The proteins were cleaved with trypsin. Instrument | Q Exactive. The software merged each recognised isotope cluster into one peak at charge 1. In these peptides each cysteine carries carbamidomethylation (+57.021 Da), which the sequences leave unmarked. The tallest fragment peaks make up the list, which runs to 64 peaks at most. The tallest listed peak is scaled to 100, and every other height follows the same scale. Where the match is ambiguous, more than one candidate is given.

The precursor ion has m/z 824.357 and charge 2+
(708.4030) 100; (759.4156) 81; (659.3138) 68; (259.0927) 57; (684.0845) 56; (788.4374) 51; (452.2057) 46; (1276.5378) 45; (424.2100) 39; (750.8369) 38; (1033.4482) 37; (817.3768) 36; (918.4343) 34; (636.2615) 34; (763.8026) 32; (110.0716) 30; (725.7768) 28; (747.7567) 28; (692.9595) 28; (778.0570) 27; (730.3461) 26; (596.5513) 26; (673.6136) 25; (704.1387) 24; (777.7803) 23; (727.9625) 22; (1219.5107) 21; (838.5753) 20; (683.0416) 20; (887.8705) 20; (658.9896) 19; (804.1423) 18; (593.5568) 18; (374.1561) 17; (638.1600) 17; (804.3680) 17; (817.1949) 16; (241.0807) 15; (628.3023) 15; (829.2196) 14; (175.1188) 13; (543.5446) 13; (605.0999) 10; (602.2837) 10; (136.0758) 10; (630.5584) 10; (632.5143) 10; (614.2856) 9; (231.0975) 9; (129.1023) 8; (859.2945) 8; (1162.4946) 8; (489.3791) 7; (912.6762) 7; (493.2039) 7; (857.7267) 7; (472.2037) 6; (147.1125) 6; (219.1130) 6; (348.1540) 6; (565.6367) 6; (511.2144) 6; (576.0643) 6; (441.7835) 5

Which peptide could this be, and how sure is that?
EEIGGEDTSAGPNSER [very strong]

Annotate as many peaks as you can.
175.1188 is y1, 231.0975 is a2, 241.0807 is b2-H2O, 259.0927 is b2, 602.2837 is y5, 659.3138 is y6, 730.3461 is y7, 750.8369 is y15-H2O^2, 817.3768 is y8, 918.4343 is y9, 1033.4482 is y10, 1162.4946 is y11, 1219.5107 is y12, 1276.5378 is y13